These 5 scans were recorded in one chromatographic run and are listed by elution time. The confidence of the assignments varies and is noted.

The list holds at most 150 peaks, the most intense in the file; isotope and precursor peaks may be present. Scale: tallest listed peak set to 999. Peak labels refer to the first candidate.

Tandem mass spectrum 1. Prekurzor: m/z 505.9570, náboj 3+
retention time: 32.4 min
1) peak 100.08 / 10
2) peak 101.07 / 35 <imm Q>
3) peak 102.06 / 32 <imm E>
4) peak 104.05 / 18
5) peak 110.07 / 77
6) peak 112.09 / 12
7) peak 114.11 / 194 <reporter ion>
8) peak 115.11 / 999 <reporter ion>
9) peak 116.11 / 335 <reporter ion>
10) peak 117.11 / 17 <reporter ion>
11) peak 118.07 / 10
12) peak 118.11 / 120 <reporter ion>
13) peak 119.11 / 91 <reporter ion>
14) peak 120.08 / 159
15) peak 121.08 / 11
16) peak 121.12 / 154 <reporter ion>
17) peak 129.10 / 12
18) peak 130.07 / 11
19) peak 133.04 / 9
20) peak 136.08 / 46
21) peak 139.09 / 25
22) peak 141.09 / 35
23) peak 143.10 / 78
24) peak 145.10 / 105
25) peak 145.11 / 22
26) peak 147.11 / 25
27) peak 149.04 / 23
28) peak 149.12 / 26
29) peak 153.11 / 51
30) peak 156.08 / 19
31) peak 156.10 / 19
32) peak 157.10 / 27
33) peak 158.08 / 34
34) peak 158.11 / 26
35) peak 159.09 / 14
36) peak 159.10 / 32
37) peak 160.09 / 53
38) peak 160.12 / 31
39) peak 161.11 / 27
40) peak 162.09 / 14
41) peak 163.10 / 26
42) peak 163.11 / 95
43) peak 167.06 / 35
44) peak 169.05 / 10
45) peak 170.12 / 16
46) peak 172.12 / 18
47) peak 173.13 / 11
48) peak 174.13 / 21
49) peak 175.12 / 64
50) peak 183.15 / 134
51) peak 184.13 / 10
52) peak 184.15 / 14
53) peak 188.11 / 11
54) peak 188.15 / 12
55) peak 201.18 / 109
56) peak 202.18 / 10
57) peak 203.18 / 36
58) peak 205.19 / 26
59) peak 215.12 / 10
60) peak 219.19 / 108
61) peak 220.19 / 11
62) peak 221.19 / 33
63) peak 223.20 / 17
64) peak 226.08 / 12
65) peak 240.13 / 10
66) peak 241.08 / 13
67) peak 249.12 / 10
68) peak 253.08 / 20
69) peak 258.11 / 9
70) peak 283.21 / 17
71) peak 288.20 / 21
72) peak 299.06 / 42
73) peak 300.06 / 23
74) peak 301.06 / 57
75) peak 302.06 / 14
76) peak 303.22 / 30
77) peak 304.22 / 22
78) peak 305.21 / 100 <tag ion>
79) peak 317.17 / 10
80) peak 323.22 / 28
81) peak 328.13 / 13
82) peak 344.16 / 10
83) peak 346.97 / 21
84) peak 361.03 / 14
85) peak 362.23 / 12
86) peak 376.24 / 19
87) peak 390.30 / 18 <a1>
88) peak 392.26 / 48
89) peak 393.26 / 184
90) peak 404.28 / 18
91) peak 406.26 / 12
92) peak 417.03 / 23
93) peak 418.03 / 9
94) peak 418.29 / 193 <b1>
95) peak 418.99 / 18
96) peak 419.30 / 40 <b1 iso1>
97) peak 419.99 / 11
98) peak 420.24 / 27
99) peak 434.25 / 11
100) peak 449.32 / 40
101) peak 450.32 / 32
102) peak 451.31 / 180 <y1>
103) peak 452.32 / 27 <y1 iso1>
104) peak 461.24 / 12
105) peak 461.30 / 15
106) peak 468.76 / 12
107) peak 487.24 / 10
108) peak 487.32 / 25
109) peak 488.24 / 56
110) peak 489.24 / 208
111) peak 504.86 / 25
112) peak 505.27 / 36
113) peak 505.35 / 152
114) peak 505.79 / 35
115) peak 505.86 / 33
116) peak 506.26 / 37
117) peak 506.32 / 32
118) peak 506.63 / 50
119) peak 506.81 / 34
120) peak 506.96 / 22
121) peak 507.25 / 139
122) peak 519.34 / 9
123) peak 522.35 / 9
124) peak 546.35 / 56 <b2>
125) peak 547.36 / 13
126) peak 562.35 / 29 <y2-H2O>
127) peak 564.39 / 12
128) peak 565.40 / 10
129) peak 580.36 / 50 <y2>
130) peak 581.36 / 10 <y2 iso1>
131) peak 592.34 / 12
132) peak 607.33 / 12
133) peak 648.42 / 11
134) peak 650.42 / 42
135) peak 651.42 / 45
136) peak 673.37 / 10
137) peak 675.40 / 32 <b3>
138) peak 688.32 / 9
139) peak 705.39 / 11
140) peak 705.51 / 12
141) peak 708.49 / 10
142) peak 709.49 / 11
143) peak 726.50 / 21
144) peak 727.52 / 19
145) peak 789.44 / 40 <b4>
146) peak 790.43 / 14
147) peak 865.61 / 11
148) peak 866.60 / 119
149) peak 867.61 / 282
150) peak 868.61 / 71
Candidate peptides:
#1 [iTRAQ8plex]-IQENFEK[iTRAQ8plex], probability 90%
Elemental formula: C54[13C]14H110N16[15N]2O20
Matched intensity: 38%
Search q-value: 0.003
Residues whose order the peaks leave open: none

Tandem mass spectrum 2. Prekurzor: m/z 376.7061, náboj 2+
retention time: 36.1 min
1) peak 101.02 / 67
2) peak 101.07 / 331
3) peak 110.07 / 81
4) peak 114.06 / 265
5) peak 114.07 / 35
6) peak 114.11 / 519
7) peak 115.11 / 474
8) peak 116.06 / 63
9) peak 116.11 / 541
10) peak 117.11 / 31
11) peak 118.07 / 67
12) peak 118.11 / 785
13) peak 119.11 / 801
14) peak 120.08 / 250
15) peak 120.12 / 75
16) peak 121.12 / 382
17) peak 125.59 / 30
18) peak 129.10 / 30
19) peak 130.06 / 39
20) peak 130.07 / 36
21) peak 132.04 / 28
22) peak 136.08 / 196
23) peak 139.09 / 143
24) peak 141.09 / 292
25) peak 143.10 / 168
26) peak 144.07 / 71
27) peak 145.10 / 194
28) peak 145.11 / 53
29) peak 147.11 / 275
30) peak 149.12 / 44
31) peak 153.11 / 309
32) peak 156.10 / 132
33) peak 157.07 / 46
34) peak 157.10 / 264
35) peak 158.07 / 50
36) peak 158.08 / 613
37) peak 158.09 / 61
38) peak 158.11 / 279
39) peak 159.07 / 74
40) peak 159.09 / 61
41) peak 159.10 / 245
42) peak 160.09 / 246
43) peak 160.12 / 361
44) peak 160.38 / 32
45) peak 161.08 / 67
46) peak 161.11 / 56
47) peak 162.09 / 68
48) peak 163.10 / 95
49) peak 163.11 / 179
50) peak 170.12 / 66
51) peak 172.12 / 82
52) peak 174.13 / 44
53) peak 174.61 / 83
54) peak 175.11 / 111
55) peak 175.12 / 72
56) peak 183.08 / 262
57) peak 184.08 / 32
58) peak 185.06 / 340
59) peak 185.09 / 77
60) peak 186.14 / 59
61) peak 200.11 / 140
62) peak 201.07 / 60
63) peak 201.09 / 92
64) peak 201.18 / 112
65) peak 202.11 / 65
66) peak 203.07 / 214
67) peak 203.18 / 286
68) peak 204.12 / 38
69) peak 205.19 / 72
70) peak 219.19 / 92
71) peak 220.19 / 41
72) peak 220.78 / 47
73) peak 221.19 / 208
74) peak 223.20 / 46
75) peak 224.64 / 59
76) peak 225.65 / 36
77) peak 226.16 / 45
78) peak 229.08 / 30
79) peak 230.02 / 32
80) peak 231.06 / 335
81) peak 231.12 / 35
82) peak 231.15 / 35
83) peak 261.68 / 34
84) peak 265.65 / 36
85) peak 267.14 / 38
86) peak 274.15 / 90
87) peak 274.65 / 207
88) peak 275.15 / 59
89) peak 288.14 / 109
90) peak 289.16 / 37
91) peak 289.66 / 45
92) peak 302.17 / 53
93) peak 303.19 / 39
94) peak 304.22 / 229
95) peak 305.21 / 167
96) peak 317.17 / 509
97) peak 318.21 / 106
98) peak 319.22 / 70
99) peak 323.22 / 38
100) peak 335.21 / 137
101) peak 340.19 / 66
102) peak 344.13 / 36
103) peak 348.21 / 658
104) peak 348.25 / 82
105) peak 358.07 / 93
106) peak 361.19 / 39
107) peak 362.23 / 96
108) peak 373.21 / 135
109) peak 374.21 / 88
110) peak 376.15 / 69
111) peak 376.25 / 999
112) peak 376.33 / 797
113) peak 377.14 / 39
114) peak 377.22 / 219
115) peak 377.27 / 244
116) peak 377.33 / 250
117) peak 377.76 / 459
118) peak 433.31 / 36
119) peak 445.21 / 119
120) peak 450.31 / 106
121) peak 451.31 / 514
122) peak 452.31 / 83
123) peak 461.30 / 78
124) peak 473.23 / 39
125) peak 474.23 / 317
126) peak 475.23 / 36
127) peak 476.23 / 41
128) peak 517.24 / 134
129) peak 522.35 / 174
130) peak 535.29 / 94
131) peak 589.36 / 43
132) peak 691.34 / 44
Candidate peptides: no peptide assigned

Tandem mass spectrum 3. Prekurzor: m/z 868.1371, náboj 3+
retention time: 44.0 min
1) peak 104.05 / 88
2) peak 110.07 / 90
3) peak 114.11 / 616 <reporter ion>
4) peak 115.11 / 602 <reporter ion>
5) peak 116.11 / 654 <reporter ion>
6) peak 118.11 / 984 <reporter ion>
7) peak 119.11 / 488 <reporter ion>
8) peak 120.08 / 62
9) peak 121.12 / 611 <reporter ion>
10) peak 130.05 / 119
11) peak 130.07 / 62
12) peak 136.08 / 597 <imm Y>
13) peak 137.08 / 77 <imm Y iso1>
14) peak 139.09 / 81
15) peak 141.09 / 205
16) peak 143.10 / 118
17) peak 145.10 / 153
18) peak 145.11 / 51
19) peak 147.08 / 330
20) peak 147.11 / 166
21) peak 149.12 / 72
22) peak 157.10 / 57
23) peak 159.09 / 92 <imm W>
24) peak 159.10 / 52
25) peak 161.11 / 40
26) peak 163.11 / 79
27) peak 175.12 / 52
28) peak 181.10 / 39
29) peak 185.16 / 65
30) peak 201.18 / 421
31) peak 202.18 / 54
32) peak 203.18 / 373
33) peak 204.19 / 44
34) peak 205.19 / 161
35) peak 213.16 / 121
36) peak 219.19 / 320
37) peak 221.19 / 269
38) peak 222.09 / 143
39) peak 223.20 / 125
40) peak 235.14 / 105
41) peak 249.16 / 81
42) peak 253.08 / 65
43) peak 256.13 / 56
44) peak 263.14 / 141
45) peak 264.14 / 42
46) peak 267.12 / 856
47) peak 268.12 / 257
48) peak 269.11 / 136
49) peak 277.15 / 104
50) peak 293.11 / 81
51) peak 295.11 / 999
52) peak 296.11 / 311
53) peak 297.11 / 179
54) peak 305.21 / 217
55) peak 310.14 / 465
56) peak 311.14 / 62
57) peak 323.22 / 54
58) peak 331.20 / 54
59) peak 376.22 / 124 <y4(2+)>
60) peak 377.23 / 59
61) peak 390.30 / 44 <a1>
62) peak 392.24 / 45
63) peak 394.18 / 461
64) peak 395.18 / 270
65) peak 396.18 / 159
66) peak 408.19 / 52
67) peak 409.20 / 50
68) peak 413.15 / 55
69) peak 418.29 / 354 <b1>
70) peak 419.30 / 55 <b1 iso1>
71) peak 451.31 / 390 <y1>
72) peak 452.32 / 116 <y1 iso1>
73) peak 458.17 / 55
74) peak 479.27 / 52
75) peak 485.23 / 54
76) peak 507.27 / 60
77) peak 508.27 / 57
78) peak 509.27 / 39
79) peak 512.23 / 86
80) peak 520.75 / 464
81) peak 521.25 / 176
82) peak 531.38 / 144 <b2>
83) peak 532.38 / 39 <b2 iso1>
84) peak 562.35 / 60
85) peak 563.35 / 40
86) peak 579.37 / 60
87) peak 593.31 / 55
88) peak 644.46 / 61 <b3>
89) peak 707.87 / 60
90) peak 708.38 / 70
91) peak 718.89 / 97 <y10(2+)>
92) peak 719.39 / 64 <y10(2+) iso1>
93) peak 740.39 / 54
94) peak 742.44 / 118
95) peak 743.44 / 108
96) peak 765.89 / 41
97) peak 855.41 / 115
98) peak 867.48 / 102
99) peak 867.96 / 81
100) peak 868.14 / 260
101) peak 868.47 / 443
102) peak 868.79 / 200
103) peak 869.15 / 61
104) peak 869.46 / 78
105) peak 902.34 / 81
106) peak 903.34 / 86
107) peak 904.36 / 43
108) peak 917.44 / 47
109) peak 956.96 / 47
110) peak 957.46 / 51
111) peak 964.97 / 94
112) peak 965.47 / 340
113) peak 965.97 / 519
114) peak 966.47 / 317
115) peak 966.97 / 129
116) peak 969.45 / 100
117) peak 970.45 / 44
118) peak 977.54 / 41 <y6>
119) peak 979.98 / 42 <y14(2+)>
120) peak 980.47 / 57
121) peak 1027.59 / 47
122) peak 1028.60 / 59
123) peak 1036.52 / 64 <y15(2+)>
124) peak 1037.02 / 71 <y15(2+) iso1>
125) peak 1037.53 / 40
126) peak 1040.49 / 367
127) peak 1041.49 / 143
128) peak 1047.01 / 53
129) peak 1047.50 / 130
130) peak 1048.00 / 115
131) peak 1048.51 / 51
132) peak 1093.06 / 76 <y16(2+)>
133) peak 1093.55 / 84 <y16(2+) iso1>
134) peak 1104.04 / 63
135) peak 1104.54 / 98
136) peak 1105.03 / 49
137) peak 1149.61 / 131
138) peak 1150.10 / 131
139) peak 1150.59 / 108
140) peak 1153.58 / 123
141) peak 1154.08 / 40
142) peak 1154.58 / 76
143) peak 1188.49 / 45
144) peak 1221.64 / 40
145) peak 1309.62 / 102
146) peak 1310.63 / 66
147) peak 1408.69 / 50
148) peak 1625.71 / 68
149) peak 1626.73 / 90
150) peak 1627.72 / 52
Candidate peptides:
#1 [iTRAQ8plex]-LILYDEDTTTRPEGGWK[iTRAQ8plex], probability 75%

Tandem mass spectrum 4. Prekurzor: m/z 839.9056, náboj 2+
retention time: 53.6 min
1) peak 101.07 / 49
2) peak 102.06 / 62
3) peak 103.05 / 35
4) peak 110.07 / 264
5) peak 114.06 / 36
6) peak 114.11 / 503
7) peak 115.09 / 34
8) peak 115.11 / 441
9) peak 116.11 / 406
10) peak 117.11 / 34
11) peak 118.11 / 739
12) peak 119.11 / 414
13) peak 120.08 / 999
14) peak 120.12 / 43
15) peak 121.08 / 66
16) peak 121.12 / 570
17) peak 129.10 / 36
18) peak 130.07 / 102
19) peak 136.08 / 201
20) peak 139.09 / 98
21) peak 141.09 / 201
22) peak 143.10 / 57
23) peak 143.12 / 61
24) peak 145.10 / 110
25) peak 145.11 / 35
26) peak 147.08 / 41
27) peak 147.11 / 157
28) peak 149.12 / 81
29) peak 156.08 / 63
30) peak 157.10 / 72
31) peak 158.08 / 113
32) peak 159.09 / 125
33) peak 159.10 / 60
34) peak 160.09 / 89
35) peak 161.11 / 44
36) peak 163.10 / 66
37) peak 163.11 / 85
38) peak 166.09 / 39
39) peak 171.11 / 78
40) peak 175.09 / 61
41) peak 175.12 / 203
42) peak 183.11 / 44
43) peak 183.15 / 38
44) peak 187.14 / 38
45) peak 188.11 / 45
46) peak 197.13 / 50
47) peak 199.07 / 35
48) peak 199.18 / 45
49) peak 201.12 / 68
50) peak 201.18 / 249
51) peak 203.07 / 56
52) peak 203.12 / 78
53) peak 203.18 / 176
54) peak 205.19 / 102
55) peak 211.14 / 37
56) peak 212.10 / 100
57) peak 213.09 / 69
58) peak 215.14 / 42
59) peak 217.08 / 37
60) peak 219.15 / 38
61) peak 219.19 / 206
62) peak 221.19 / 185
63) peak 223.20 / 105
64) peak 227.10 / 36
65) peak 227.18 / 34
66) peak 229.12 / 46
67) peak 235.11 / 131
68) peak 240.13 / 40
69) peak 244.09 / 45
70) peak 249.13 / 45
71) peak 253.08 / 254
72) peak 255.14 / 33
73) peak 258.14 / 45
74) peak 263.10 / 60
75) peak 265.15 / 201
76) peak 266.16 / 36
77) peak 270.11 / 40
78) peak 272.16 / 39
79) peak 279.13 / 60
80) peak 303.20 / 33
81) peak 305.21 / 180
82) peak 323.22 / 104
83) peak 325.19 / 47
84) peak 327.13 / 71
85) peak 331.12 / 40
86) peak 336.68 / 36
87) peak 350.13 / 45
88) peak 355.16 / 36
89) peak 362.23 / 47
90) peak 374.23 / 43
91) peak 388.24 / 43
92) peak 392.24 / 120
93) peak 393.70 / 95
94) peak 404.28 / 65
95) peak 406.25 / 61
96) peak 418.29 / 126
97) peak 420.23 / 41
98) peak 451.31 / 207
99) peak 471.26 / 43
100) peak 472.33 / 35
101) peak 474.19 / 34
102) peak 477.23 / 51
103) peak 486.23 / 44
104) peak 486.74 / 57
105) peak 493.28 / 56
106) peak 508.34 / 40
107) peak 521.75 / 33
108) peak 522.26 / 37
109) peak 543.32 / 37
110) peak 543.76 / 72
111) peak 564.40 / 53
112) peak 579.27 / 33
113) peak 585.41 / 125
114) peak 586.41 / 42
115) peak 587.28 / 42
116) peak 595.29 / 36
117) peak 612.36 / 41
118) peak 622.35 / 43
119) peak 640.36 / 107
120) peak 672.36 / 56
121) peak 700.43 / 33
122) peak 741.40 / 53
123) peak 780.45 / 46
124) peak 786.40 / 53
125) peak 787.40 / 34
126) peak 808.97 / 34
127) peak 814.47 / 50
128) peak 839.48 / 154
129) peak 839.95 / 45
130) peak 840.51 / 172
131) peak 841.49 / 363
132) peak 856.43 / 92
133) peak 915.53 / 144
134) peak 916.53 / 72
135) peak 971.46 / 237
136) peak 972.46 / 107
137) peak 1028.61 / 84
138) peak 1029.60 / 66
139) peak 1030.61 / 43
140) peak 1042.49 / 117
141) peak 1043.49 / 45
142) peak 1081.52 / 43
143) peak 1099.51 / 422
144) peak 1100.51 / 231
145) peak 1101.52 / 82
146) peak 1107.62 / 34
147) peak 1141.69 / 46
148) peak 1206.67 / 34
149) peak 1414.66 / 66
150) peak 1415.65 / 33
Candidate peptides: none found

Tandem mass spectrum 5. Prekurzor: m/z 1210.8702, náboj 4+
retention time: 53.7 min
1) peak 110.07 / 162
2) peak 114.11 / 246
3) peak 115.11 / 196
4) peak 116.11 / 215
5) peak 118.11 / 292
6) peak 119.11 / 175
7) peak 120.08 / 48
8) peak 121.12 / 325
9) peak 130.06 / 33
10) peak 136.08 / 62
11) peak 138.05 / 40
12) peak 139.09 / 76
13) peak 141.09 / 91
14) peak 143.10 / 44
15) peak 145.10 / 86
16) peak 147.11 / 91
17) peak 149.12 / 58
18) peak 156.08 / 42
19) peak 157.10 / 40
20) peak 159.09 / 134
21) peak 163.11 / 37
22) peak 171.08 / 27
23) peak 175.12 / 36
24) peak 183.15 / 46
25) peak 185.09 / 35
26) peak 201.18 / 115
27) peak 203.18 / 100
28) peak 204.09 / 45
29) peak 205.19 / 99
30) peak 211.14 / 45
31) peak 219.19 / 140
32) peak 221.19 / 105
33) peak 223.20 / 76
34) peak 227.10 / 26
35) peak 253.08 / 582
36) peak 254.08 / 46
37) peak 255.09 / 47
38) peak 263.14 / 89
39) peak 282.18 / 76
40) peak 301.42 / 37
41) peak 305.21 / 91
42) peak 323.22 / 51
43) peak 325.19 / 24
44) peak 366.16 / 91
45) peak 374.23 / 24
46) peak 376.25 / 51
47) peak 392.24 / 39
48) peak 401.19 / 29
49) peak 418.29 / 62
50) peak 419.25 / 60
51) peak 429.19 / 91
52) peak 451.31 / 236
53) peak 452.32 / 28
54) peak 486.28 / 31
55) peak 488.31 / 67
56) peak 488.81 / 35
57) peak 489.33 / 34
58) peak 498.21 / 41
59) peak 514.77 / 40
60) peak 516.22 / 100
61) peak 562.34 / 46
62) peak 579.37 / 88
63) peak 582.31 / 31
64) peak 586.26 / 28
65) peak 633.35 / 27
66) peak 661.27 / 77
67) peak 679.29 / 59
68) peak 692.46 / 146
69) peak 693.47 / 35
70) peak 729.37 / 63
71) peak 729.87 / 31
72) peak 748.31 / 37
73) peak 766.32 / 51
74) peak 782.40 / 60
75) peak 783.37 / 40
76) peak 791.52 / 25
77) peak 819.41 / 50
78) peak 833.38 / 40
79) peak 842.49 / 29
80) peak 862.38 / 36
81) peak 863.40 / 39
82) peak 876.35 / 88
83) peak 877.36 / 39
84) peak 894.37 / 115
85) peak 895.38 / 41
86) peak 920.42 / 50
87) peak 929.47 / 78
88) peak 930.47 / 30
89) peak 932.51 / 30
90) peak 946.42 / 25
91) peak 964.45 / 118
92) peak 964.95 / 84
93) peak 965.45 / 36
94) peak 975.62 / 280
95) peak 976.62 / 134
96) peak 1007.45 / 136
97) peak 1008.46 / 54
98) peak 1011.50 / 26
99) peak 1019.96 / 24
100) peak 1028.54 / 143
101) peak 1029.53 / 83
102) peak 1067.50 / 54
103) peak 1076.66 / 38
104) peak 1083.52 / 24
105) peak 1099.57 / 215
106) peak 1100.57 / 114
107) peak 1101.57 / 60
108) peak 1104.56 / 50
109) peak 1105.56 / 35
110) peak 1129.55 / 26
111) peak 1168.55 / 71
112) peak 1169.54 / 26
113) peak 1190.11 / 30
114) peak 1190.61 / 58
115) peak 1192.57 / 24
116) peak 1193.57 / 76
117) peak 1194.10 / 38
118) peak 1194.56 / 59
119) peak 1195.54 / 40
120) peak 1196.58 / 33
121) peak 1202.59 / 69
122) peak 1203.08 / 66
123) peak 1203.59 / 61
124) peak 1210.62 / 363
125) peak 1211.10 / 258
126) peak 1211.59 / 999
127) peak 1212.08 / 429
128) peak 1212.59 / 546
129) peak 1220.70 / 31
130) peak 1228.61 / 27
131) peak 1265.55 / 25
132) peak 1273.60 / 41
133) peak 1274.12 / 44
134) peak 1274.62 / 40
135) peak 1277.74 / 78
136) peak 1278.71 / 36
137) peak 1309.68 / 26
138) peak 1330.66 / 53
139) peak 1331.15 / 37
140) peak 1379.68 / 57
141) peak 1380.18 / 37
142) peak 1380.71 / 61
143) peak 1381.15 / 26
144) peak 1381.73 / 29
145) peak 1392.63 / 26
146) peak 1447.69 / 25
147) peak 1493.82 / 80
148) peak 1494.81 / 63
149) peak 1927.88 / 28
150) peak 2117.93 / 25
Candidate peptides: no reliable match

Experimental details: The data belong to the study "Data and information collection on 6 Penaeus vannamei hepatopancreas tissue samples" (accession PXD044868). Sample from Penaeus vannamei. The proteins had been digested by trypsin. MS instrument: Q Exactive HF.